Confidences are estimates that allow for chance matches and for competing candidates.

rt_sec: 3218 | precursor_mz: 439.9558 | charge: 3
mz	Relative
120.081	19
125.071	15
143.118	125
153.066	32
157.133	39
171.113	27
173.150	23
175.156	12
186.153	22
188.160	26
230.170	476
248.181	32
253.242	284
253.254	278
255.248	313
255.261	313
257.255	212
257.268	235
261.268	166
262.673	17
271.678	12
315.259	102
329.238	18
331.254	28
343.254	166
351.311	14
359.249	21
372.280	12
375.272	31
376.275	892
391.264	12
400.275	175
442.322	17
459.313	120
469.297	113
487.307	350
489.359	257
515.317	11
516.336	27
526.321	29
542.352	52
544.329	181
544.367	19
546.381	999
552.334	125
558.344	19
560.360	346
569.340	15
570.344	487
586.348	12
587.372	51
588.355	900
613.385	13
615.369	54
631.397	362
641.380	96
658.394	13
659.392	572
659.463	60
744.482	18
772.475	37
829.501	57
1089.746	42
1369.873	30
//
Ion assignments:
- y1 +K[+229.1629], 376.275
- y2 +L, 489.359
- y3 +G, 546.381
- y4 +I, 659.463
- b1 +[+229.1629]-L, 343.254
- b2 +G, 400.275
- b3 +S, 487.307
- b4 +T, 588.355
- b5 +A, 659.392
- b6 +I, 772.475
- b7 +G, 829.501
- y1-NH3, 359.249
- b3-H2O, 469.297
- b4-H2O, 570.344
- b5-H2O, 641.380
- a1, 315.259
- a2, 372.280
- a3, 459.313
- a4, 560.360
- a5, 631.397
- a6, 744.482
- internal IG-CO, 143.118
- internal IG, 171.113
- intact tag, 230.170
Peptide: [+229.1629]-LGSTAIGLK[+229.1629]
Estimated confidence: 0.99
Other candidates: none in contention
Modified residues: a TMT 6/10/11-plex tag on the N-terminus and a TMT 6/10/11-plex tag on K9 | Molecular formula: C54[13C]8H110N12[15N]2O16 | Precursor mass error: +1.7 ppm | Share of listed intensity explained: 70% | Bonds covered: 8 of 8 | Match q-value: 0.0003 | From protein: Proteasome subunit alpha type (KIW84_066217, A0A9D4WHI6) | Protein positions: 33-41 | Precursor neutral mass: 1316.846 Da | Order not shown by the fragments: none

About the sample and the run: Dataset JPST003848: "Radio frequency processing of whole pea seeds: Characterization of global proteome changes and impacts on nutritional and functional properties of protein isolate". The analysed material came from Lathyrus oleraceus subsp. oleraceus. The sample: material: seed protein isolate. Enzymatic digestion was performed using trypsin. Acquired on Q Exactive.